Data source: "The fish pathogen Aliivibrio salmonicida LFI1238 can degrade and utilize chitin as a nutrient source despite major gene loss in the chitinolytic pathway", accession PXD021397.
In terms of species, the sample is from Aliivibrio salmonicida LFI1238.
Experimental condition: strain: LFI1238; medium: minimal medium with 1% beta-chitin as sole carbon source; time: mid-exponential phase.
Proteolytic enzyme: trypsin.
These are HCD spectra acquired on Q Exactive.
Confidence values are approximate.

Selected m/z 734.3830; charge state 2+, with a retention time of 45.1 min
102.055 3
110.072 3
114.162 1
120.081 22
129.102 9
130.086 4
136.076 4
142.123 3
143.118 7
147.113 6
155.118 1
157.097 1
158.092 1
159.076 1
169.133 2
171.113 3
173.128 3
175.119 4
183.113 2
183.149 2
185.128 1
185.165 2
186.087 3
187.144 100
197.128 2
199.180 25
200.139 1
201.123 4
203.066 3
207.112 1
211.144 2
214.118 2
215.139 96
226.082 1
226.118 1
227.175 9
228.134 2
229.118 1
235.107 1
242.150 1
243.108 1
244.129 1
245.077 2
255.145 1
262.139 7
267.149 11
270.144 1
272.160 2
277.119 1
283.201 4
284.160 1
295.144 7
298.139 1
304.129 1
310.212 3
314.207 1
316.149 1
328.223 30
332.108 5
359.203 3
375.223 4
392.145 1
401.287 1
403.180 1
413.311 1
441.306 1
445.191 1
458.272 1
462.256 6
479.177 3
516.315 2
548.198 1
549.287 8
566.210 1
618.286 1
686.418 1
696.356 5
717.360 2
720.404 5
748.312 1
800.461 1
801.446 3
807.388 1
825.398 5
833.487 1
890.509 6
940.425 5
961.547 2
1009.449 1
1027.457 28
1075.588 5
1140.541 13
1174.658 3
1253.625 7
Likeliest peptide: TLLISDEFSSLDK (99%)
Modified residues: none
Monoisotopic mass: 1466.7504 Da
Precursor mass error: +0.7 ppm
Backbone bonds with an ion: 11 of 12
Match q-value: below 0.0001
Protein: Negative modulator of initiation of replication (seqA, B6EHM3)
Assigned peaks:
* 187.144 = a2
* 215.139 = b2
* 328.223 = b3
* 1027.457 = y9
* 199.180 = internal LL-CO
* 120.081 = imm(F)
* 1140.541 = y10
* 129.102 = y1-H2O
* 227.175 = internal LL
* 549.287 = y5
* 1253.625 = y11
* 262.139 = y2
* 462.256 = y4
* 147.113 = y1
* 696.356 = y6
* 940.425 = y8
* 825.398 = y7
* 332.108 = internal SDE
* 201.123 = internal IS
* 130.086 = y1-NH3
* 375.223 = y3
* 479.177 = internal SDEF
* 310.212 = b3-H2O
* 203.066 = internal SD
* 102.055 = imm(E)
* 173.128 = internal IS-CO
* 197.128 = b2-H2O
* 245.077 = internal DE
* 183.113 = internal IS-H2O
* 244.129 = y2-H2O
* 316.149 = internal ISD
* 229.118 = internal LD
* 314.207 = internal LIS
* 277.119 = internal EF
* 1009.449 = y9-H2O
* 392.145 = internal DEF
* 235.107 = internal FS
* 403.180 = internal SSLD
* 807.388 = y7-H2O
* 413.311 = a4
* 445.191 = internal ISDE
* 298.139 = internal ISD-H2O
* 207.112 = internal FS-CO
* 441.306 = b4